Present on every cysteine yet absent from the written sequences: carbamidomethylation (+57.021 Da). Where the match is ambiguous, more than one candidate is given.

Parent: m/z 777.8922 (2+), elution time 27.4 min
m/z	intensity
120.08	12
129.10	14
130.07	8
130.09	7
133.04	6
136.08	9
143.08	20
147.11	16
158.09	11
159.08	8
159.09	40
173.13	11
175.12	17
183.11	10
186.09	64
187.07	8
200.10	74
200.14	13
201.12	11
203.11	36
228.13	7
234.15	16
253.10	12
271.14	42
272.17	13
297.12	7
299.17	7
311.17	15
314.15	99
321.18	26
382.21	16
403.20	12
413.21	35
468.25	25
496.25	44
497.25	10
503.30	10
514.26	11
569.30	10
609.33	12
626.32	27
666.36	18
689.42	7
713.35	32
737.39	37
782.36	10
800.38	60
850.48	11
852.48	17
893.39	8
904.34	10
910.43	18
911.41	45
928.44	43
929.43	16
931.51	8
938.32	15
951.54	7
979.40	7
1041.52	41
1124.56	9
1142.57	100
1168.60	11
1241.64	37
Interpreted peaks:
ion	m/z
y1 +K	147.11
y2 +S	234.15
y3 +S	321.18
y4 +F	468.25
y5 +T	569.30
y6 +G	626.32
y7 +S	713.35
y8 +S	800.38
y9 +Q	928.44
y10 +I	1041.52
y11 +T	1142.57
y12 +V	1241.64
b2 +(+43.01)-AA	186.09
b3 +Q	314.15
b4 +V	413.21
b5 +T	514.26
y1-H2O	129.10
y1-NH3	130.09
y8-H2O	782.36
y9-H2O	910.43
y9-NH3	911.41
y11-H2O	1124.56
b3-NH3	297.12
b5-H2O	496.25
b6-H2O	609.33
b7-H2O	737.39
a2	158.09
int GT	159.08
int VT-CO	173.13
int VT-H2O	183.11
int AQ	200.10
int VT	201.12
int QV	228.13
int AQV	299.17
F immonium	120.08
Suggested sequence: (+43.01)-AAQVTIQSSGTFSSK
Posterior probability: 0.85
Mods: carbamylation on the N-terminus
Chemical formula: C65H107N19O25
Mass error: +0.8 ppm
Bond coverage: 13 of 14
Protein match: Alpha-2-macroglobulin (A2M, P01023)
Location: 1275-1289
Taxon: Homo sapiens

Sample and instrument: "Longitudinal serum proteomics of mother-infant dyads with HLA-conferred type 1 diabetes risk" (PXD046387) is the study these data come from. Sampled organism(s): Homo sapiens. Digest: trypsin. Fragmentation: HCD; instrument: Q Exactive HF.